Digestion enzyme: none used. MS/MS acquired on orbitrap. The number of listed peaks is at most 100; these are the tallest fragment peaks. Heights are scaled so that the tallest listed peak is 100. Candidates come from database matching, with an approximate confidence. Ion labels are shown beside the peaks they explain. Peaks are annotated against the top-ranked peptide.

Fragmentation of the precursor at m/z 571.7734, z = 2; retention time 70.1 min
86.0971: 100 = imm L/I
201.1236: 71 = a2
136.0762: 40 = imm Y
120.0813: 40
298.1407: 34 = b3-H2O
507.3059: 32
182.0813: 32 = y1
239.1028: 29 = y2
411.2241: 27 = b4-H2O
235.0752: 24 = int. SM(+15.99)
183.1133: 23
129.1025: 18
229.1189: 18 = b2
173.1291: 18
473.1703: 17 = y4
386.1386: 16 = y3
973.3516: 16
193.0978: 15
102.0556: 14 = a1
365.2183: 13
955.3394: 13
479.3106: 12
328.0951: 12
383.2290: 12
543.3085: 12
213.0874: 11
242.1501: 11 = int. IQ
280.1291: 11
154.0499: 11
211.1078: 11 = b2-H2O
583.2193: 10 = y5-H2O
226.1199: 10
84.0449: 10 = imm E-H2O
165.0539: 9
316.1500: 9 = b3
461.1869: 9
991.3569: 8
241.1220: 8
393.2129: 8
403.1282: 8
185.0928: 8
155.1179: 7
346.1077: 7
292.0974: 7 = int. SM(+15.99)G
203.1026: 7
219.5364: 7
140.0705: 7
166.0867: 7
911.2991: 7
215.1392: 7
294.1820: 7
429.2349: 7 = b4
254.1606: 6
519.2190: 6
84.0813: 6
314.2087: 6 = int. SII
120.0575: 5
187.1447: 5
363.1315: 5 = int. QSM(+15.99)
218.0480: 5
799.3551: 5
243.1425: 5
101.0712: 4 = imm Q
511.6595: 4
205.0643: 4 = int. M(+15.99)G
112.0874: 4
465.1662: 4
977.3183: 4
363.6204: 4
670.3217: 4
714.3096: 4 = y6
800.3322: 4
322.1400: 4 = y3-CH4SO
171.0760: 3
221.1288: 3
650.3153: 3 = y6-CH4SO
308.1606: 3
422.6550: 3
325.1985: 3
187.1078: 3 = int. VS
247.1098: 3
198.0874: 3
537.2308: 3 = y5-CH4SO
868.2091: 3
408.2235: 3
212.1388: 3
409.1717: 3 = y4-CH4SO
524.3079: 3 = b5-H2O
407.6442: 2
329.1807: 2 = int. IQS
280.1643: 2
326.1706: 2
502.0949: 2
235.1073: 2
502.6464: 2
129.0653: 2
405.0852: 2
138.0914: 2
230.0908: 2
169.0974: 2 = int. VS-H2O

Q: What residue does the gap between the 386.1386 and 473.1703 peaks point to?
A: The spacing of 87.0317 matches serine (S), whose residue mass is 87.0320.

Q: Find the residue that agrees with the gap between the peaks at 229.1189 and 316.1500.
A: The interval measures 87.0311 and matches serine (S), residue mass 87.0320.

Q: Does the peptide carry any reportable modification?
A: Yes, namely oxidation on M8.

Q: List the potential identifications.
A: EVSIIQSM(+15.99)GY (prob. 0.99)

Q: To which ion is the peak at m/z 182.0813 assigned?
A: m/z 182.0813 is y1: the last residue (Y), charge 1+.

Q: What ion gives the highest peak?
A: The peak at m/z 86.0971 is imm L/I: the immonium ion of leucine or isoleucine.

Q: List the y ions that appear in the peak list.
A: y1, y2, y3, y4 and y6.